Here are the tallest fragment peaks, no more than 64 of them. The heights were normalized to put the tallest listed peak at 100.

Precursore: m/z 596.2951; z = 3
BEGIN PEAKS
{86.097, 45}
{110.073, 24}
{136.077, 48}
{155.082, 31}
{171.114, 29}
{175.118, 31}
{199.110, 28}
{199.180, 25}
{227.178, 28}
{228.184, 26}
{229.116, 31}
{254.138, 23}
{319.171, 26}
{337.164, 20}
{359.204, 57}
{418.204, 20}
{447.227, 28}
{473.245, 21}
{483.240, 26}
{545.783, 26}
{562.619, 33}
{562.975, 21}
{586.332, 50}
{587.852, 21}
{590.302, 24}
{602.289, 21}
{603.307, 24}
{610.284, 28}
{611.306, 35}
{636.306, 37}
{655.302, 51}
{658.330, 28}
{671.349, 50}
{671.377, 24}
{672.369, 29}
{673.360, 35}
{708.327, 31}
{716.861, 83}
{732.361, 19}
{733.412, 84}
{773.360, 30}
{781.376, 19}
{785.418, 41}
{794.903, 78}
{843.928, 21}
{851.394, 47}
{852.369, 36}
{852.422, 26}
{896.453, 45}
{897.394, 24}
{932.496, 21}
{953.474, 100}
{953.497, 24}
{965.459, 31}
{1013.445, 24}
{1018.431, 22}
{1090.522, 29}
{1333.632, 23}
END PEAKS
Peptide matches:
* TPGVVENHGYFLNPSR (99%)
Elemental formula: C80H119N23O24 | Calculated monoisotopic mass: 1785.8798 Da | Precursor error: -9.1 ppm | Share of listed intensity explained: 47% | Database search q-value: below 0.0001 | Protein: Ubiquitin conjugation factor E4 A (UBE4A, Q14139)
Ions assigned:
* 86.097 = L/I immonium
* 110.073 = H immonium
* 136.077 = Y immonium
* 155.082 = internal PG
* 171.114 = a2
* 175.118 = y1
* 199.110 = b2
* 359.204 = y3
* 473.245 = y4
* 545.783 = y9²⁺
* 562.619 = y15³⁺
* 586.332 = y5
* 590.302 = p-H2O³⁺
* 708.327 = y12-NH3²⁺
* 716.861 = y12²⁺
* 733.412 = y6
* 794.903 = y14²⁺
* 896.453 = y7
* 953.474 = y8
* 1090.522 = y9
* 1333.632 = y11

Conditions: Organism: Homo sapiens. Tryptic peptides from 4 µg cell lysate, injected onto 2 m monolithic silica C18 capillary column (100 µm i.d.), 8 h gradient at 500 nL/min, TripleTOF 5600. Experimental condition: material: induced pluripotent stem cells; strain: 32R1-P32. Enzymatic digestion was performed using trypsin. Source instrument: TripleTOF 5600.